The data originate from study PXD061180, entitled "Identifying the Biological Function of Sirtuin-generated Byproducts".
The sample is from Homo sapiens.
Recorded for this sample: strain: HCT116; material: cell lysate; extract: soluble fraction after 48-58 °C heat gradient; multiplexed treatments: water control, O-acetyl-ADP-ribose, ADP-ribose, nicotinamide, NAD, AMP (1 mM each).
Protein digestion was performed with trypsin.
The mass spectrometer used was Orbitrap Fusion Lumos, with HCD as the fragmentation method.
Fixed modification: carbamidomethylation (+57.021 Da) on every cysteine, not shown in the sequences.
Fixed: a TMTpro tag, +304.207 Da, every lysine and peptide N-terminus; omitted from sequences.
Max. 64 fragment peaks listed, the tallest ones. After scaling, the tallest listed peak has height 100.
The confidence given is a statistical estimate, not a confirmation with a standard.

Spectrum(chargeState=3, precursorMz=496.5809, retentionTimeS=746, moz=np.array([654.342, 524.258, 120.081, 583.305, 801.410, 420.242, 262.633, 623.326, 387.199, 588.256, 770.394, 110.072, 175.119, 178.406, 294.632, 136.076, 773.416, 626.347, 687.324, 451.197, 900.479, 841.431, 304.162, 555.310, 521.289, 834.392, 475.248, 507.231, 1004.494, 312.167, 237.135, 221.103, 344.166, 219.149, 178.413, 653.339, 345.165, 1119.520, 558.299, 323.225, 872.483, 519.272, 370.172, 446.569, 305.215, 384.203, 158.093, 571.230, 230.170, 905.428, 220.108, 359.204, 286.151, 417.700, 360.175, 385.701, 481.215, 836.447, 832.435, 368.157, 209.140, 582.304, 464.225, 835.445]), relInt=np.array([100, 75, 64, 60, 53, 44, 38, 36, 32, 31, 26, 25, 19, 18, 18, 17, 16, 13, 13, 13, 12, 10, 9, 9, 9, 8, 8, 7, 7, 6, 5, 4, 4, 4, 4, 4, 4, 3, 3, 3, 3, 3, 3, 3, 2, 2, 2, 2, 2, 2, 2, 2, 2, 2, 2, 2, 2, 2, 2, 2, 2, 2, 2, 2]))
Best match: DYAFVHM(ox)ER
Probability: 0.99
Other candidates: -
Modifications: oxidation on M7 | Formula: C60[13C]7H99N15[15N]2O19S | Monoisotopic mass: 1486.7199 Da | Precursor mass error: +0.6 ppm | Bonds covered: 8 of 8 | Measured neutral mass: 1486.721 Da | Order taken from the database: none
Marked peaks: 175.119: y1, 304.162: y2, 451.197: y3, 588.256: y4, 294.632: y4^2+, 687.324: y5, 344.166: y5^2+, 834.392: y6, 417.700: y6^2+, 905.428: y7, 420.242: b1, 583.305: b2, 654.342: b3, 801.410: b4, 900.479: b5, 519.272: b6^2+, 158.093: y1-17, 286.151: y2-18, 387.199: y3-64, 524.258: y4-64, 571.230: y4-17, 262.633: y4-64^2+, 623.326: y5-64, 312.167: y5-64^2+, 770.394: y6-64, 385.701: y6-64^2+, 841.431: y7-64, 1004.494: y8-64, 555.310: a2, 626.347: a3, 773.416: a4, 872.483: a5, 475.248: parent-64^3+, 209.140: internal VH-28, 237.135: internal VH, 384.203: internal FVH, 110.072: H immonium, 120.081: F immonium, 136.076: Y immonium, 305.215: tag ion